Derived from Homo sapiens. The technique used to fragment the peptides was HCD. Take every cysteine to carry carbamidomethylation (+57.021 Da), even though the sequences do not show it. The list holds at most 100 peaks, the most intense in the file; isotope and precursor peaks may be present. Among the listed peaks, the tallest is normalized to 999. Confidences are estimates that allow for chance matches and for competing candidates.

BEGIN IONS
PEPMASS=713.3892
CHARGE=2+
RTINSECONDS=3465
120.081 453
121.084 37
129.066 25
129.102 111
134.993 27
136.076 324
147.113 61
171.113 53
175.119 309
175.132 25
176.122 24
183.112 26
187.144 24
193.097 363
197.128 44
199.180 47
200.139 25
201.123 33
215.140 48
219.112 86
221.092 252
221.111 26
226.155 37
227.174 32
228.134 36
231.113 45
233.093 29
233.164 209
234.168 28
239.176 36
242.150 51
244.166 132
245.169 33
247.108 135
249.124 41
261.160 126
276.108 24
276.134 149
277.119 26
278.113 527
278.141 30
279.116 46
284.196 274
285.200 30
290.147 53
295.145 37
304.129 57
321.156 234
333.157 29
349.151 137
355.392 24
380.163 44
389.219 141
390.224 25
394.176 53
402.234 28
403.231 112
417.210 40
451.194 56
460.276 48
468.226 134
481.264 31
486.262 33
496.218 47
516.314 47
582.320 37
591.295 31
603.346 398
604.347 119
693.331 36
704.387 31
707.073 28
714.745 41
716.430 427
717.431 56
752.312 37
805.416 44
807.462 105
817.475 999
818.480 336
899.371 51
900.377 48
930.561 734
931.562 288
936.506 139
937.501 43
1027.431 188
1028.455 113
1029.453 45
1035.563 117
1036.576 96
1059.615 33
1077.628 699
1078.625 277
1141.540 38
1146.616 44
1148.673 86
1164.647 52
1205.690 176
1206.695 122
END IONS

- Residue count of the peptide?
  Number of residues: 13.

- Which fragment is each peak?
  175.119 is y1 +R; 290.147 is y2 +D; 403.231 is y3 +L; 516.314 is y4 +I; 603.346 is y5 +S; 716.430 is y6 +L; 817.475 is y7 +T; 930.561 is y8 +L; 1077.628 is y9 +F; 1148.673 is y10 +A; 1205.690 is y11 +G; 221.092 is b2 +GY; 278.113 is b3 +G; 349.151 is b4 +A; 496.218 is b5 +F; 1059.615 is y9-H2O; 591.295 is b6-H2O; 805.416 is b8-H2O; 193.097 is a2; 321.156 is a4; 468.226 is a5; 704.387 is parent-H2O(2+); 129.066 is GA internal; 183.112 is LS-H2O internal; 187.144 is LT-CO internal; 197.128 is LT-H2O internal; 199.180 is IL-CO internal; 201.123 is LS internal; 215.140 is LT internal; 219.112 is AF internal; 227.174 is IL internal; 233.164 is FL-CO internal; 261.160 is FL internal; 276.134 is GAF internal; 389.219 is GAFL internal; 120.081 is Imm-F; 136.076 is Imm-Y; 121.084 is Imm-F isotope; 176.122 is y1 isotope; 234.168 is FL-CO internal isotope; 279.116 is b3 isotope; 390.224 is GAFL internal isotope; 604.347 is y5 isotope; 717.431 is y6 isotope; 818.480 is y7 isotope; 931.562 is y8 isotope; 1078.625 is y9 isotope; 1206.695 is y11 isotope

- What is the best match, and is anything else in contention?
  - GYGAFLTLSILDR - 99%

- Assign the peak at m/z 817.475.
  The identity of the m/z 817.475 peak is y7: the last 7 residues (TLSILDR), charge 1+.